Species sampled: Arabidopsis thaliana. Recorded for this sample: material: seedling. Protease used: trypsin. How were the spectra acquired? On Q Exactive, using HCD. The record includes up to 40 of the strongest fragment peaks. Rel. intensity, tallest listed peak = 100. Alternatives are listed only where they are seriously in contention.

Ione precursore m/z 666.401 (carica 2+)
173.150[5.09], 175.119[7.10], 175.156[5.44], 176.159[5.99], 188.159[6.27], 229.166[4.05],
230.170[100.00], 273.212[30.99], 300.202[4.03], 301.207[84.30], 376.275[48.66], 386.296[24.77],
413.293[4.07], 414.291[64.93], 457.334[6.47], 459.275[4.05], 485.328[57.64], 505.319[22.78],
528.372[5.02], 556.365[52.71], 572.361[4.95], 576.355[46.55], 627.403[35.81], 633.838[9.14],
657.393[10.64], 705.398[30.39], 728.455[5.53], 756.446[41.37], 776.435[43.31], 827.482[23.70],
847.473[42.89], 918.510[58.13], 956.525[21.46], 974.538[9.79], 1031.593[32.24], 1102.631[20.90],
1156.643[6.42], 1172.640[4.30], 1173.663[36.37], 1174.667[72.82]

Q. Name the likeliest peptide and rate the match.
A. (tmt)-AIAAAEAEK(tmt) [very strong]

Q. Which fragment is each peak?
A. 376.275 y1, 505.319 y2, 576.355 y3, 705.398 y4, 776.435 y5, 847.473 y6, 918.510 y7, 1031.593 y8, 301.207 b1, 414.291 b2, 485.328 b3, 556.365 b4, 627.403 b5, 756.446 b6, 827.482 b7, 956.525 b8, 273.212 a1, 386.296 a2, 457.334 a3, 528.372 a4, 728.455 a6, 657.393 p-H2O 2+, 230.170 whole tag

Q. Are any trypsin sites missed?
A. Zero.